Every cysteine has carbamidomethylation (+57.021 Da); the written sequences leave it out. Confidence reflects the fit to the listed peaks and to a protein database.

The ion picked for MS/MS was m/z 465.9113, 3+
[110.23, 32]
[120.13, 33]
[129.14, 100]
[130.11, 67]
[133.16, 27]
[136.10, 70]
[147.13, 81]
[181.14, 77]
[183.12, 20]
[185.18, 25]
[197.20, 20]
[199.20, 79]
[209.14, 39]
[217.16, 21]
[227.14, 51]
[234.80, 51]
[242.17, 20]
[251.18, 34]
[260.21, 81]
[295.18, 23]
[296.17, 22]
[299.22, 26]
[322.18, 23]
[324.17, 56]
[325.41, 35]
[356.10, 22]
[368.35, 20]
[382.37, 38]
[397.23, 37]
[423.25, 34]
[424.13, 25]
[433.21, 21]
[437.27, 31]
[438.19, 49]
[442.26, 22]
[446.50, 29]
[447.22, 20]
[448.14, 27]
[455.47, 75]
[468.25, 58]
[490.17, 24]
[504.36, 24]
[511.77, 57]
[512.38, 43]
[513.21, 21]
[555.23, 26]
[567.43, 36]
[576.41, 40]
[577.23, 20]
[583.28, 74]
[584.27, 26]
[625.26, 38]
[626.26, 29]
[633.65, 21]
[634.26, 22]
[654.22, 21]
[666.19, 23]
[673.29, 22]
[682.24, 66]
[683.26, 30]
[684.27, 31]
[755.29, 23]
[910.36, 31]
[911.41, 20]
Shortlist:
* N(+0.98)EKINLGNDHIK (0.95)
Modified residues: deamidation on N1
Precursor mass error: -2.4 ppm
Bonds covered: 5 of 11
Precursor neutral mass: 1394.712 Da
Residues whose order the peaks leave open: N1-E2, K3-I4, N5-D9
Peak assignments: 110.23 immonium H, 129.14 y1-H2O+, 147.13 y1+, 217.16 a2+, 242.17 y2-H2O+, 260.21 y2+, 356.10 b3-NH3+, 397.23 y3+, 512.38 y4+ or y9++, 576.41 y10++, 625.26 b11++, 910.36 y8+, 911.41 y8+ isotope

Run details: Sample origin: Plasmodium berghei anka. Conditions of this sample: strain: ANKA. Fragment m/z values are accurate only to about 0.5.